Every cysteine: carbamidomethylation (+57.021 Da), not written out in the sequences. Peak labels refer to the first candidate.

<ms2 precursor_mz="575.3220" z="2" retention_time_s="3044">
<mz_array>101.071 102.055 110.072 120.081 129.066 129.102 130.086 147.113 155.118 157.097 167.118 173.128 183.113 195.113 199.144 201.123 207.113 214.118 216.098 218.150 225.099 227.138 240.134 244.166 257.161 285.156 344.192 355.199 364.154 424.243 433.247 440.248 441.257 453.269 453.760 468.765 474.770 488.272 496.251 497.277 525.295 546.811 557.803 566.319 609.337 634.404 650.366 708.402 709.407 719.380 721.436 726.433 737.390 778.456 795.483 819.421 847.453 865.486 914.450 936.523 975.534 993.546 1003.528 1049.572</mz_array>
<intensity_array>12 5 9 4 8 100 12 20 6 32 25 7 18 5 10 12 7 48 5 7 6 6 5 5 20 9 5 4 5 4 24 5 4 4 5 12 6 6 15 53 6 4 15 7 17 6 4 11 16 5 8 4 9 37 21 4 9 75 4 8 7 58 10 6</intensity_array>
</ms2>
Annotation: 147.113 = y1, 218.150 = y2, 634.404 = y5, 721.436 = y6, 778.456 = y7, 865.486 = y8, 433.247 = y8++, 936.523 = y9, 468.765 = y9++, 993.546 = y10, 497.277 = y10++, 546.811 = y11++, 157.097 = b2, 214.118 = b3, 285.156 = b4, 1003.528 = b11, 130.086 = y1-NH3, 201.123 = y2-NH3, 424.243 = y8-H2O++, 975.534 = y10-H2O, 488.272 = y10-H2O++, 129.102 = a2, 257.161 = a4, 566.319 = precursor-H2O++, 101.071 = internal GA-CO, 129.066 = internal GA, 216.098 = internal GAS, 120.081 = F immonium
ID: GVGASGSFRLAK
ID confidence: firm
Other contenders: nothing close
Mods: none
Molecular formula: C50H84N16O15
Bonds covered: 9 of 11
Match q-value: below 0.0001
Protein match: Histone H1.0 (H1-0, P07305)
Taxon: Homo sapiens
Neutral mass: 1148.629 Da

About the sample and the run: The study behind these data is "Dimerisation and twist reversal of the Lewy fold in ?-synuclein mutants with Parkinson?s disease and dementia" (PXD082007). Source species: Homo sapiens. Recorded for this sample: material: brain; extract: sarkosyl-insoluble fraction; clinical group: Parkinson's disease; method: label-free LC-MS/MS, Q Exactive Plus. Proteolysis: trypsin. The method of fragmentation was HCD.